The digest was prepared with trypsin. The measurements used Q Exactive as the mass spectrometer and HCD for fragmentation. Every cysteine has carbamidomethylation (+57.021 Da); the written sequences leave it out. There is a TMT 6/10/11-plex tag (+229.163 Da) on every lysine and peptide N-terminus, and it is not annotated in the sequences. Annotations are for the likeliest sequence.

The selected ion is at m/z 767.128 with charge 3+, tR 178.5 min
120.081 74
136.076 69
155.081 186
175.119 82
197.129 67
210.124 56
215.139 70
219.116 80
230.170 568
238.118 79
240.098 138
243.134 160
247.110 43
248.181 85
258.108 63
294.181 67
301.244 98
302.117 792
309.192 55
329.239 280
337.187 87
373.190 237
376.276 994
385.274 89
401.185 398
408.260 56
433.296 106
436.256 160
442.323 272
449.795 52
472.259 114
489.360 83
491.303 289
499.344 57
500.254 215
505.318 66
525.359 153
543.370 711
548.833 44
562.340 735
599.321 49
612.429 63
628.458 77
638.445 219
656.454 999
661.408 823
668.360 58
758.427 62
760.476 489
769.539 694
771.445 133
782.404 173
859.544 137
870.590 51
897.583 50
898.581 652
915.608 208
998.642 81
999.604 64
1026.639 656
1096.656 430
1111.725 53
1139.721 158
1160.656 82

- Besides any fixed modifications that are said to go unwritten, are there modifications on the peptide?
  Yes. Mods: oxidation on M11.

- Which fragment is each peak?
    376.276 y1 +K
  491.303 y2 +D
  562.340 y3 +A
  661.408 y4 +V
  760.476 y5 +V
  859.544 y6 +V
  1160.656 y9 +PGM[Oxidation]
  329.239 b1 +V
  442.323 b2 +L
  543.370 b3 +T
  656.454 b4 +I
  769.539 b5 +L
  898.581 b6 +E
  1026.639 b7 +Q
  1139.721 b8 +I
  999.604 y8-CH4SO
  1096.656 y9-CH4SO
  525.359 b3-H2O
  638.445 b4-H2O
  301.244 a1
  628.458 a4
  870.590 a6
  998.642 a7
  1111.725 a8
  155.081 internal PG
  197.129 internal LT-H2O
  215.139 internal LT
  219.116 internal M[Oxidation]V-CO
  240.098 internal EQ-H2O
  243.134 internal LE
  247.110 internal M[Oxidation]V
  258.108 internal EQ
  302.117 internal PGM[Oxidation]
  401.185 internal PGM[Oxidation]V
  500.254 internal PGM[Oxidation]VV
  599.321 internal PGM[Oxidation]VVV
  230.170 intact tag

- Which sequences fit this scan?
  VLTILEQIPGM[Oxidation]VVVADK (99%)

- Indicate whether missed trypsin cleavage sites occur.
  Zero missed sites.

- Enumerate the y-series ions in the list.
  y1, y2, y3, y4, y5, y6 and y9.

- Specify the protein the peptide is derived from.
  Putative phospholipase B-like 2 (PLBD2, Q8NHP8), residues 397 to 413.

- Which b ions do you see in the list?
  b1, b2, b3, b4, b5, b6, b7 and b8.